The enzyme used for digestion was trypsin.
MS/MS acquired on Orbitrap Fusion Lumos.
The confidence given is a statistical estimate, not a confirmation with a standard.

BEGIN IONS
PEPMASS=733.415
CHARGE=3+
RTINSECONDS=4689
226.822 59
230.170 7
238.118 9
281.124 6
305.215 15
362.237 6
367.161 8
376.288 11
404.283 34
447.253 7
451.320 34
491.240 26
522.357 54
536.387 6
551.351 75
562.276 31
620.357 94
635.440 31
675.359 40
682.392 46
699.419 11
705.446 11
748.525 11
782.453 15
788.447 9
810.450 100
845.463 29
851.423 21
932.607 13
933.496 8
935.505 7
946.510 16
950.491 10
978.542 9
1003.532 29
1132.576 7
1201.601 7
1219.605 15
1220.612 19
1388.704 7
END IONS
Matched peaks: y1 = 451.320 | y2 = 522.357 | y3 = 635.440 | y4 = 748.525 | y6 = 932.607 | b1 = 362.237 | b5 = 851.423 | b6 = 950.491 | whole tag = 305.215
Putative peptide: [+304.2071]-GW[+31.9898]VDGVTTNPSLIAK[+304.2071] (prob. 85%); or something else (prob. 15%)
Modified residues: a TMTpro tag on the N-terminus, dioxidation on W2 and a TMTpro tag on K15; Formula: C86[13C]14H162N20[15N]4O30; Explained intensity: 20%; Bonds covered: 8 of 14; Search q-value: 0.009; From protein: Probable transaldolase (tal, Q6MRM6); Residues: 20-34; Precursor neutral mass: 2197.223 Da